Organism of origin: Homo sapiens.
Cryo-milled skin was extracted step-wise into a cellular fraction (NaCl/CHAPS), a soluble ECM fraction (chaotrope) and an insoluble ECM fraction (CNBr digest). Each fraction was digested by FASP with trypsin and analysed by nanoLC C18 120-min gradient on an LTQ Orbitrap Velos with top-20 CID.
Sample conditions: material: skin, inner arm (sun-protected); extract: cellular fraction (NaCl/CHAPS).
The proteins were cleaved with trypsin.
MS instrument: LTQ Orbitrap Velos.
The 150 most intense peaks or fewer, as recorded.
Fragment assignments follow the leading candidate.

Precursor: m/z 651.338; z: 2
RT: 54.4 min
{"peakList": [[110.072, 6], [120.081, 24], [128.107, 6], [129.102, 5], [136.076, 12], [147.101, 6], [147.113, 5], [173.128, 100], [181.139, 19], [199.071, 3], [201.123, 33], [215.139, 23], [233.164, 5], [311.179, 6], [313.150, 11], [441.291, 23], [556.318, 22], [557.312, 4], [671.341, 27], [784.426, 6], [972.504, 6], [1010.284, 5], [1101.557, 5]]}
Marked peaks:
m/z 181.139: y1
m/z 441.291: y3
m/z 556.318: y4
m/z 671.341: y5
m/z 784.426: y6
m/z 972.504: y8
m/z 1101.557: y9
m/z 201.123: b2
m/z 311.179: y2-NH3
m/z 173.128: a2
m/z 215.139: int TL
m/z 120.081: imm. F
Proposed peptide: SIESTLDDLFR(+6.02), 99%
PTMs: a heavy SILAC label on R11
Formula: C50[13C]6H90N14O21
Theoretical neutral mass: 1300.6606 Da
Intensity explained: 81%
Bond coverage: 7 of 10
Source protein: Agrin (AGRN, O00468)
Order not shown by the fragments: S1-I2, S4-T5, L9-F10